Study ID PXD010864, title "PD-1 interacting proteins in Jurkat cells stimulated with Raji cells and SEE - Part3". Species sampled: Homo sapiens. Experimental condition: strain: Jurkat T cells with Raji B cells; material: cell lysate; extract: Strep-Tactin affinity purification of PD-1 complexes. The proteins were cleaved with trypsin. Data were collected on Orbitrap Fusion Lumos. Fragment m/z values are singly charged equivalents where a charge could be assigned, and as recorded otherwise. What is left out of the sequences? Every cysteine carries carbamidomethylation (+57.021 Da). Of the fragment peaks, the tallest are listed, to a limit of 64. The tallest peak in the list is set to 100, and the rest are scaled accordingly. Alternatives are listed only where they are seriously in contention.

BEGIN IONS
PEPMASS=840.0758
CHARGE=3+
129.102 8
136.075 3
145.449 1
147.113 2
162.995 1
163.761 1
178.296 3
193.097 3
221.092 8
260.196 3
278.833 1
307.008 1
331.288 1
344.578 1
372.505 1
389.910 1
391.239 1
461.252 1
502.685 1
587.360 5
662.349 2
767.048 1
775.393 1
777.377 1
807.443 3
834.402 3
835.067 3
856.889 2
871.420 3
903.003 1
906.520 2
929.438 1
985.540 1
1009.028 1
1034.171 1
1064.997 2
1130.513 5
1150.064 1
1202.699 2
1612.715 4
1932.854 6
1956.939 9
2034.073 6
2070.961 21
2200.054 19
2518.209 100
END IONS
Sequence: GYVKDVDDGLQAAEEVGYPVMIK plus a sodium ion in place of a proton (+21.982 Da), site not determined
Confidence in the match: 0.40
Alternative assignments: something unlisted - 0.60
Precursor neutral mass: 2517.206 Da
Identified fragments: 129.102: y1-H2O, 136.075: imm Y, 147.113: y1, 193.097: a2, 221.092: b2, 260.196: y2, 391.239: y3, 587.360: y5, 662.349: b6, 777.377: b7, 807.443: y7, 834.402: parent-NH3^3, 871.420: y16^2, 906.520: y8, 1612.715: b15, 2070.961: y19, 2518.209: parent